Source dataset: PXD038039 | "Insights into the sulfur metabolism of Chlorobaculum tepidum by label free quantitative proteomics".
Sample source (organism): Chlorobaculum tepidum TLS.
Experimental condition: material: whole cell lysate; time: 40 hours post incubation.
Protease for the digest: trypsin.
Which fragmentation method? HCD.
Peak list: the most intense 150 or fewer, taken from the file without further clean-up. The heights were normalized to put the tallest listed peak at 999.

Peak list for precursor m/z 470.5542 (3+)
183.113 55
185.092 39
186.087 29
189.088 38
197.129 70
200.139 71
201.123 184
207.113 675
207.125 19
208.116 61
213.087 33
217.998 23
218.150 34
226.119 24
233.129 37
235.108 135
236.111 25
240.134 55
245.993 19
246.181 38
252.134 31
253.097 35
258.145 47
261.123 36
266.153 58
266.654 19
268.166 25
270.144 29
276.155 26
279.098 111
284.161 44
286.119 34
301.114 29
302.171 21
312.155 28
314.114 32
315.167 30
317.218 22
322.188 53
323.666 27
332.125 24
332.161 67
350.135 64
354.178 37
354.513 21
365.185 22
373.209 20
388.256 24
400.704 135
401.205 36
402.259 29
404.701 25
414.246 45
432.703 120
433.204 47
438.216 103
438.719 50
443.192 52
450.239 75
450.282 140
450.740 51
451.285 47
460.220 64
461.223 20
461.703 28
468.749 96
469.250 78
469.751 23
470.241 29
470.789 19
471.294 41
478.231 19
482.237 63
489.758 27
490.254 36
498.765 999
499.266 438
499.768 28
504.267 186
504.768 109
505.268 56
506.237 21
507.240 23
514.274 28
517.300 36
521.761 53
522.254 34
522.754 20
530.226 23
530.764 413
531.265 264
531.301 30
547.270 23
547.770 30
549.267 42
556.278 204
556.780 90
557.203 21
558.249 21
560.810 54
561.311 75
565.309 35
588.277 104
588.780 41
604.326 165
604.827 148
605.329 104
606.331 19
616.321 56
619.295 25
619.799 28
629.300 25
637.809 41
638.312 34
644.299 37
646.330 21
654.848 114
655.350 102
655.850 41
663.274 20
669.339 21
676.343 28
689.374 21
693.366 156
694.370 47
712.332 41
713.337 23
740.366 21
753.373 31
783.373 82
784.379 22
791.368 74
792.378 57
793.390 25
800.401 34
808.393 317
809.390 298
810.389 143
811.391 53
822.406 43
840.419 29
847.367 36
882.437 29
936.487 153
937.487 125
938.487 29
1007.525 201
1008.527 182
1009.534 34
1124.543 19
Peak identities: [(402.259, "y3"), (531.301, "y4"), (266.153, "y4++"), (646.330, "y5"), (323.666, "y5++"), (432.703, "y7++"), (482.237, "y8++"), (530.764, "y9++"), (354.178, "y9+++"), (588.277, "y10++"), (235.108, "b2"), (350.135, "b3"), (514.274, "y4-NH3"), (629.300, "y5-NH3"), (800.401, "y7-CH4SO"), (847.367, "y7-NH3"), (400.704, "y7-CH4SO++"), (450.239, "y8-CH4SO++"), (498.765, "y9-CH4SO++"), (521.761, "y9-H2O++"), (522.254, "y9-NH3++"), (556.278, "y10-CH4SO++"), (332.125, "b3-H2O"), (207.113, "a2"), (268.166, "int PVA"), (312.155, "int DPV"), (530.226, "int PVAM[+15.9949]D"), (208.116, "a2 isotope"), (236.111, "b2 isotope"), (266.654, "y4++ isotope"), (354.513, "y9+++ isotope"), (401.205, "y7-CH4SO++ isotope"), (433.204, "y7++ isotope"), (450.740, "y8-CH4SO++ isotope"), (499.266, "y9-CH4SO++ isotope"), (499.768, "y9-CH4SO++ 2nd isotope"), (522.754, "y9-NH3++ isotope"), (531.265, "y9++ isotope"), (556.780, "y10-CH4SO++ isotope"), (588.780, "y10++ isotope")]
ID: AYDPVAM[+15.9949]DEARR (prob. 0.99)
Calculated monoisotopic mass: 1408.6405 Da | Error: +0.2 ppm | Matched intensity: 42% | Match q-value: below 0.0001 | Organism: Chlorobaculum tepidum